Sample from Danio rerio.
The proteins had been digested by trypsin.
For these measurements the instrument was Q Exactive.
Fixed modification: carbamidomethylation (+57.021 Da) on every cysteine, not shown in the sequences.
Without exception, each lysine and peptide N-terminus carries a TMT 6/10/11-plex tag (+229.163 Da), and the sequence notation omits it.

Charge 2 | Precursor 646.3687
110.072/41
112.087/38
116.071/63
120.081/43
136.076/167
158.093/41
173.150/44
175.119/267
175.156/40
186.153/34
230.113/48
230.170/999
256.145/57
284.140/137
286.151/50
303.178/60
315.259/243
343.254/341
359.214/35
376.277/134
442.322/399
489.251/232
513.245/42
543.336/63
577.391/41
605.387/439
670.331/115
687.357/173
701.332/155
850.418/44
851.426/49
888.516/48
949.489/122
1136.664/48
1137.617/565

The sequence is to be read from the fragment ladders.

A precursor at m/z 646.3687 with charge 2+ means a neutral mass of 1290.723 Da.

In the y series, reading runs from the C-terminus and begins at water plus a proton (19.018):
y1 175.119: +156.101 = R
y2 303.178: +128.059 = Q
y(n) 687.357: +384.179 = unidentified residues
y(n) 850.418: +163.061 = Y
y(n) 949.489: +99.071 = V
The last y ion falls 342.24 short of MH+, which corresponds to L/I with the terminal +229.16

The b series is read from the N-terminus and starts from a proton (1.007):
b1 343.254: +342.247 = L/I with the terminal +229.16
b2 442.322: +99.068 = V
b3 605.387: +163.065 = Y
b5 888.516: +283.129 = a gap consistent with P + W
What is left from the last b ion to MH+ less water: 385.20 = unidentified residues

Joining the ladders at b 888.516 and y 303.178: 101.04 = T

The steps fix LVY<gap 283.129>TQR, where a mass stands for residues that they leave open. Leu and Ile weigh the same, so both are written L.

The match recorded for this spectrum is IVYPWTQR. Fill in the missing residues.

283.129: PW, 283.132 by calculation
Whole peptide: calculated 1290.729 Da, measured 1290.723.

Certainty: confident, 99%
Peak annotations: 175.119 = y1, 303.178 = y2, 687.357 = y5, 850.418 = y6, 949.489 = y7, 343.254 = b1, 442.322 = b2, 605.387 = b3, 888.516 = b5, 158.093 = y1-NH3, 286.151 = y2-NH3, 670.331 = y5-NH3, 315.259 = a1, 577.391 = a3, 230.113 = int TQ, 256.145 = int PW-CO, 284.140 = int PW, 513.245 = int PWTQ, 112.087 = imm R-NH3, 136.076 = imm Y, 230.170 = intact tag